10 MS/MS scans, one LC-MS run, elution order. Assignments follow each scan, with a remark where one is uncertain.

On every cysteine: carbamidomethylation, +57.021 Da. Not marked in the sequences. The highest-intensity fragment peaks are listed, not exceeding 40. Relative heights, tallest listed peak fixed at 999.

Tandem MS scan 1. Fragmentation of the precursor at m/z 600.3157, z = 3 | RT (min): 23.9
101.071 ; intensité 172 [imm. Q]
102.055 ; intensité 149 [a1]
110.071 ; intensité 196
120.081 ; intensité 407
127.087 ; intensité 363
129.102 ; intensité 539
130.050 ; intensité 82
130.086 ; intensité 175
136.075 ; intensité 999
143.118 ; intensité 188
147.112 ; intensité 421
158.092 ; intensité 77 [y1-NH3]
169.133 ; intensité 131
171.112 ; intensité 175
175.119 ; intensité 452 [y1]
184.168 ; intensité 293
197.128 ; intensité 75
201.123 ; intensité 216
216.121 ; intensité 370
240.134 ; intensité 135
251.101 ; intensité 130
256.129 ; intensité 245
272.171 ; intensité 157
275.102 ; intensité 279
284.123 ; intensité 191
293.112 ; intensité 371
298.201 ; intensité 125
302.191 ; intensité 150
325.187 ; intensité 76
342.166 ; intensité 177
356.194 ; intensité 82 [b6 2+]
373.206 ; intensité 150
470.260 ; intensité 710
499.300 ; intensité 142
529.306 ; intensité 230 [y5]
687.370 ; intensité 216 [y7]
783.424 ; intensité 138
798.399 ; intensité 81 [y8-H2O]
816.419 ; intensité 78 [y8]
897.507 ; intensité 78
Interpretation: EDLQKPTAVEASPVASR at M+1
Estimated confidence: 75%
Lower-ranked matches: -

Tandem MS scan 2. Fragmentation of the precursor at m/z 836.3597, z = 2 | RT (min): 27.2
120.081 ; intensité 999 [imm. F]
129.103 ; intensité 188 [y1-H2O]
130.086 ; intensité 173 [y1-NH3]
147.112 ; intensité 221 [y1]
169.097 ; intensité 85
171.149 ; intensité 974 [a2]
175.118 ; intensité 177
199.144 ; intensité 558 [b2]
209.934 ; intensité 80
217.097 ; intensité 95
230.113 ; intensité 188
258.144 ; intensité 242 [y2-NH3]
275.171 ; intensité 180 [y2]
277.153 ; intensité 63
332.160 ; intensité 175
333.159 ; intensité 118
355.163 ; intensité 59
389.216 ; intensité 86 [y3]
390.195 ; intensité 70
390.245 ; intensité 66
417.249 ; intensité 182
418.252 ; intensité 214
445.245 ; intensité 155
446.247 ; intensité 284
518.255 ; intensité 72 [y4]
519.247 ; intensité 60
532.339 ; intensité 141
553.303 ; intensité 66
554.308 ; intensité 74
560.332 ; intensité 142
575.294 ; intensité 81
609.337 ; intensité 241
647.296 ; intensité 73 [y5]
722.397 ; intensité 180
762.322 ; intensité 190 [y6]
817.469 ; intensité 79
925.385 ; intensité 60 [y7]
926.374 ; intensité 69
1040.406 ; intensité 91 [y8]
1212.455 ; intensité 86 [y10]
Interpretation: VVFNGDN(deam)YDEENQK
Estimated confidence: 95%
Lower-ranked matches: -
Modified residues: deamidation on N7
Source protein: GLNA, glutamine synthase (GLNA, B7G6Q6)
Location: 534-547
Order not shown by the fragments: F3-N4, G5-D6

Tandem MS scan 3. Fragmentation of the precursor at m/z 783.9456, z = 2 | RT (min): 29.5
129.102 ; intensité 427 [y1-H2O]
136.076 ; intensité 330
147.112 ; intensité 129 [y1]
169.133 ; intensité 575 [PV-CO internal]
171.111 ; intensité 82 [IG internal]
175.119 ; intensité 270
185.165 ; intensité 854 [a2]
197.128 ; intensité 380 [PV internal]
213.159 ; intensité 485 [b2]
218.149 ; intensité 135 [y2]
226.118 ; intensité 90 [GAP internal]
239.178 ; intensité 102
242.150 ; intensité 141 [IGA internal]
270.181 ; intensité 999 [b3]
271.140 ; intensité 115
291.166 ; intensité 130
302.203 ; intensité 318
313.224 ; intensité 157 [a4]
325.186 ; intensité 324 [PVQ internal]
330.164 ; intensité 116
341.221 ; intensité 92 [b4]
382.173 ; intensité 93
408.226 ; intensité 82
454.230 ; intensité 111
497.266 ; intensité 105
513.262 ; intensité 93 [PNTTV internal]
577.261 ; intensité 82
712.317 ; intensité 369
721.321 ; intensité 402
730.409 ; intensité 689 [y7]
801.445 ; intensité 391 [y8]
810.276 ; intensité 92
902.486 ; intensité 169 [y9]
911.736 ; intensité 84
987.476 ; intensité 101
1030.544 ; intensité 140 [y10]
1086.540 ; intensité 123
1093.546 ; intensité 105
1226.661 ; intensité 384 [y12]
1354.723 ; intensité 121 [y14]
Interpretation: VIGAPVQTAPNTTVAK
Estimated confidence: 75%
Lower-ranked matches: -

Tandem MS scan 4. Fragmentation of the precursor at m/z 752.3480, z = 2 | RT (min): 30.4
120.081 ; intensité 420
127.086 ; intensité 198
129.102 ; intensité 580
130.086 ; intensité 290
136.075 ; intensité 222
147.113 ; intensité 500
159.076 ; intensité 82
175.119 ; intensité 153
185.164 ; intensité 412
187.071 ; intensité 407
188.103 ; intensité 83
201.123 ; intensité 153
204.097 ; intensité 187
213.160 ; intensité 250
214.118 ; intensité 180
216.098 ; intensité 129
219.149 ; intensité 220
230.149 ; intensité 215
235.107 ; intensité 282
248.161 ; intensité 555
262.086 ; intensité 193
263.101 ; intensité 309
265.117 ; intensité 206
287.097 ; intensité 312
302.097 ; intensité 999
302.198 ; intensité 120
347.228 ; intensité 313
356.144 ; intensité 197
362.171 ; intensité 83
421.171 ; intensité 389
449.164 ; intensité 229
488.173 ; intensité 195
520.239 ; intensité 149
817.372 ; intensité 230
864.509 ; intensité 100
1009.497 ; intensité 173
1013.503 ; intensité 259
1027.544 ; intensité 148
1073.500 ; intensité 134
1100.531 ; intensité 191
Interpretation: no peptide assigned

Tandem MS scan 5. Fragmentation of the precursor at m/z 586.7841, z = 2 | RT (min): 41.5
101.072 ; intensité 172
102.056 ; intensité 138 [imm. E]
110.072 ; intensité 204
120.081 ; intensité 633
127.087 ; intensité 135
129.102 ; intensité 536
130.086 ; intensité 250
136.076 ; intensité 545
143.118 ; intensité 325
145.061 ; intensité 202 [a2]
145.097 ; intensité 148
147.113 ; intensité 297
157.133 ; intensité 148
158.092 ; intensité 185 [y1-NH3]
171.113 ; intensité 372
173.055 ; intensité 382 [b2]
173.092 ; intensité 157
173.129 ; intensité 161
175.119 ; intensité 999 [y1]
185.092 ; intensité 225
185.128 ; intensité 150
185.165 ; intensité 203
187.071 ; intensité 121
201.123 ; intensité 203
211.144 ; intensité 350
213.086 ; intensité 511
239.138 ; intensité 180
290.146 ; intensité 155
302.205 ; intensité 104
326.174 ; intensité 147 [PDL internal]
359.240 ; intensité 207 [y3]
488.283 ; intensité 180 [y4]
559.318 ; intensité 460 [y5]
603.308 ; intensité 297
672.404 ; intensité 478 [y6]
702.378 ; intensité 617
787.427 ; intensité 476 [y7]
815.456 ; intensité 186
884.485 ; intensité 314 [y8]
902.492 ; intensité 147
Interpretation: DGDPDLAEAIR at M+1
Estimated confidence: 99%
Lower-ranked matches: -
Modified residues: none
Source protein: Uncharacterized protein (PHATRDRAFT_49313, B7GA70)
Location: 172-182
Order not shown by the fragments: D1-G2, A9-I10

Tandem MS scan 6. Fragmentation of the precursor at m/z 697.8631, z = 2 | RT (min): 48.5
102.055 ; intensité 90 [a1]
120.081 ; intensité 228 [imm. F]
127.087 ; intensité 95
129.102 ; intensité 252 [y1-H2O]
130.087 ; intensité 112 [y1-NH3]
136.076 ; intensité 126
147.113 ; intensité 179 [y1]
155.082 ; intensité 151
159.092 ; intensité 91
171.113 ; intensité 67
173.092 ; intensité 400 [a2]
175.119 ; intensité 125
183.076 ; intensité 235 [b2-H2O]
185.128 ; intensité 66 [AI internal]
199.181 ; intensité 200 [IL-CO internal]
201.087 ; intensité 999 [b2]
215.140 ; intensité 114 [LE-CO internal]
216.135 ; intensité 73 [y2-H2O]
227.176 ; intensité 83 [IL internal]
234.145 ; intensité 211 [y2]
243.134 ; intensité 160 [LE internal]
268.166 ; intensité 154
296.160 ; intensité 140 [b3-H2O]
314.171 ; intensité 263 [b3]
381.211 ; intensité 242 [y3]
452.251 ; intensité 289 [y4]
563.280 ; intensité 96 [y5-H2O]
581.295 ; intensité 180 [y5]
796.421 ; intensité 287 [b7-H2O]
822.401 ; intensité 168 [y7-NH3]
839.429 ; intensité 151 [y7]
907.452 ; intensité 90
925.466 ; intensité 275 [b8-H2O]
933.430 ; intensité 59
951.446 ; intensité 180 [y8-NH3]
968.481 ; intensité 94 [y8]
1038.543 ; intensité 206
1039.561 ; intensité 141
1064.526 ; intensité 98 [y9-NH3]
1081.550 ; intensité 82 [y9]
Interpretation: EAILESK(carb)EAFSK
Estimated confidence: 75%
Lower-ranked matches: -

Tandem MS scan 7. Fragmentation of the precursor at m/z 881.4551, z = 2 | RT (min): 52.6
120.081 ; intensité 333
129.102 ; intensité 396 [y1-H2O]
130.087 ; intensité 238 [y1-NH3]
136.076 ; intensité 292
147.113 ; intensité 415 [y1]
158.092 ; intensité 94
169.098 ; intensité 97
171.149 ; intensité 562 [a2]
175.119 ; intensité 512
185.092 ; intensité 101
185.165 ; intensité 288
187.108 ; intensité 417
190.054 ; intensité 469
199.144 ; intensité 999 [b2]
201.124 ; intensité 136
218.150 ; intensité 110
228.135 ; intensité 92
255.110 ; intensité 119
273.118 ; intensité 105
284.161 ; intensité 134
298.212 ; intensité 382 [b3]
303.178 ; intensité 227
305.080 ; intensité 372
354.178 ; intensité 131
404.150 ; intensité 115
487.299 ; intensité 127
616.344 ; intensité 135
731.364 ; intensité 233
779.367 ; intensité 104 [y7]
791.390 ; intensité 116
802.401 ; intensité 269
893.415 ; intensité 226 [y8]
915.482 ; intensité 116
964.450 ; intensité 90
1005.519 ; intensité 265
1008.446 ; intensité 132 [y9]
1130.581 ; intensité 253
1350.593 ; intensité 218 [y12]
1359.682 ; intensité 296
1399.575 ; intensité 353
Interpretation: VVVIDNLDNSSEESIK at M+1
Estimated confidence: 90%
Lower-ranked matches: -
Modified residues: none
Source protein: UDP-glucose 4-epimerase (GALE1, B5Y3S0)
Location: 34-49
Order not shown by the fragments: D5-L7, S10-I15

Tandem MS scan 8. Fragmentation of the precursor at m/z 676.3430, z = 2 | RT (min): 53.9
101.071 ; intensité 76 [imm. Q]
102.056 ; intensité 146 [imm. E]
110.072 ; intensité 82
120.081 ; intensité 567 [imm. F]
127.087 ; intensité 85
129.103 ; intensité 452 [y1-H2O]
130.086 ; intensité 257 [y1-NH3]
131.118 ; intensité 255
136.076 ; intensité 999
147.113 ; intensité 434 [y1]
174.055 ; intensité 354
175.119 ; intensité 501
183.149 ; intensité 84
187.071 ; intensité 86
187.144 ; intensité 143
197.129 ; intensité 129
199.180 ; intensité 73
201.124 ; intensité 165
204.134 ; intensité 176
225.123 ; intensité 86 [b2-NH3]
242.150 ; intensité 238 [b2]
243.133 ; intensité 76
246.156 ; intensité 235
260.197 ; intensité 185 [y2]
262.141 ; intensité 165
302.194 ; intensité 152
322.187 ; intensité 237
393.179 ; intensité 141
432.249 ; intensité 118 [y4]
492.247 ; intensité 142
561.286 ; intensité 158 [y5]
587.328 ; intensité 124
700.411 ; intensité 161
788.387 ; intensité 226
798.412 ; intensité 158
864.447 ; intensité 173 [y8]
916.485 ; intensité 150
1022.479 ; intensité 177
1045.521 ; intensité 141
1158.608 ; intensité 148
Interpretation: IQNMGFVEGDIK at M+1
Estimated confidence: 99%
Lower-ranked matches: -
Modified residues: none
Source protein: Photosynthesis system II assembly factor Ycf48/Hcf136-like domain-containing protein (PTTT1_LOCUS40653, A0A8J9SFF9)
Location: 287-298
Order not shown by the fragments: I1-Q2, N3-M4, G5-V7, G9-D10

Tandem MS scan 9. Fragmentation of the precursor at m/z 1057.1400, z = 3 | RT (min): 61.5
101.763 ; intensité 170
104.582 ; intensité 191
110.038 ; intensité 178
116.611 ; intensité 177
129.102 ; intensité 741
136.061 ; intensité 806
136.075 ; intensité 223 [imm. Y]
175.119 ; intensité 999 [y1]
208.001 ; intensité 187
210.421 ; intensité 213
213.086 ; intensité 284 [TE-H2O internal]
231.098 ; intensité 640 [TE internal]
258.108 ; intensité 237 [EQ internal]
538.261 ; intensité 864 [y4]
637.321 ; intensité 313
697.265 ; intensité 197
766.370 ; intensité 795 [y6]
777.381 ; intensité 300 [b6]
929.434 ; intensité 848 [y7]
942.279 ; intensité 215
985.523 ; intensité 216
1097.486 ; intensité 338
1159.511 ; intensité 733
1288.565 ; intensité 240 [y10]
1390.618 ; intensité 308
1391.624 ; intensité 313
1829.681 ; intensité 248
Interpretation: VKYEQEIEQGDTETETETEYEVTFDR at M+1
Estimated confidence: 90%
Lower-ranked matches: -
Modified residues: none
Source protein: Uncharacterized protein (PHATRDRAFT_46046, B7FZV5)
Location: 107-132
Order not shown by the fragments: V1-E6, I7-T16, E17-E19, E21-V22, T23-D25

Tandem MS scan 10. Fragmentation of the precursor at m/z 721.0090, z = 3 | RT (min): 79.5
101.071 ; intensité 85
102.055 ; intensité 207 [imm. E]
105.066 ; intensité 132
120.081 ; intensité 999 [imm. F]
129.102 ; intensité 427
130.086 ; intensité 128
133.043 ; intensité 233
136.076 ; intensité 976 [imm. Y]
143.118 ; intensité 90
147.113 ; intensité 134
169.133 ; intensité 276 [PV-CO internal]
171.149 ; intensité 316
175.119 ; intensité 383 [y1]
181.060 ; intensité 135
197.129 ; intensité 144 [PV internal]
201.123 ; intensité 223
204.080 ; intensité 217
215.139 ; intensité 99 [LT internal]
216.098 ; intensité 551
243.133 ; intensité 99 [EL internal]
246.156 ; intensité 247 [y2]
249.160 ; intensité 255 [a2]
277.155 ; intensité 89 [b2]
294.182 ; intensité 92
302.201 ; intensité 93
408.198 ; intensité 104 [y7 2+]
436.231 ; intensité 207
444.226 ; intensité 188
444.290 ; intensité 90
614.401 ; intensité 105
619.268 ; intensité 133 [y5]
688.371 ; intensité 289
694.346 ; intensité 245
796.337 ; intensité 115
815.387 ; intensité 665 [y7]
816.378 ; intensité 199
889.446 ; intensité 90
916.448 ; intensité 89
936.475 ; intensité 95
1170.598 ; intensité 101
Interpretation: LYATYFAGDELTPVDEEAR at M+1
Estimated confidence: 90%
Lower-ranked matches: -
Modified residues: none
Source protein: alanine--tRNA ligase (PTTT1_LOCUS14718, A0A8J9X128)
Location: 79-97
Order not shown by the fragments: L1-Y2, A3-T12, P13-V14, D15-E17

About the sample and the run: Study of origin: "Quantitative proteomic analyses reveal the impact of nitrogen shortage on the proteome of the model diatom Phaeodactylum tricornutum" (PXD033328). The origin of the sample is Phaeodactylum tricornutum. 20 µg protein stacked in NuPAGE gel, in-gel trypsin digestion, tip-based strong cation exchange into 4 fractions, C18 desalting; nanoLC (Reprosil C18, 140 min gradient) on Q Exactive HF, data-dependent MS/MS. Sample details: strain: Pt1 CCMP2561; material: cells; time: 7 days. Proteins were cut into peptides with trypsin. The measurements used Q Exactive HF as the mass spectrometer and HCD for fragmentation.